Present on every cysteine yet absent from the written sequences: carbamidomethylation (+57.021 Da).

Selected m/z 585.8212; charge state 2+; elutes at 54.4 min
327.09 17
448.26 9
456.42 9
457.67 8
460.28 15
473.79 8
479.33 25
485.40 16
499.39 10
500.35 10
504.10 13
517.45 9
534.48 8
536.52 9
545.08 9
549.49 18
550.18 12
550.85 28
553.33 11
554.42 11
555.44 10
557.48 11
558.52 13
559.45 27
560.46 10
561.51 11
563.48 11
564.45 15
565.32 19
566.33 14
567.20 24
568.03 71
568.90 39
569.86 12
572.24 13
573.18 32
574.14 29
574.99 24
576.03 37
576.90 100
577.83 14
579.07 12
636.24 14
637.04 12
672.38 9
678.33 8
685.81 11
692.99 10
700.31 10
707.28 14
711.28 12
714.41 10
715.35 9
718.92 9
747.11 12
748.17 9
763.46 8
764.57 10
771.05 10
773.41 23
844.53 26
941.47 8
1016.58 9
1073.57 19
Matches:
1. PGGDATLGELLK [0.99]
Modifications: none | Molecular formula: C51H87N13O18 | Calculated mass: 1169.6292 Da | Error: -1.2 ppm | Backbone bonds with an ion: 6 of 11 | Stretches of unproven order: G3-D4, G8-K12
Fragment annotation:
559.45 y5
672.38 y6
773.41 y7
844.53 y8
1016.58 y10
1073.57 y11
327.09 b4
941.47 y9-H2O
576.90 precursor-H2O²⁺
560.46 y5 13C

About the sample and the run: Enzyme used for proteolysis: trypsin. The spectra were recorded with CID fragmentation. Fragment tolerance: 0.5 m/z.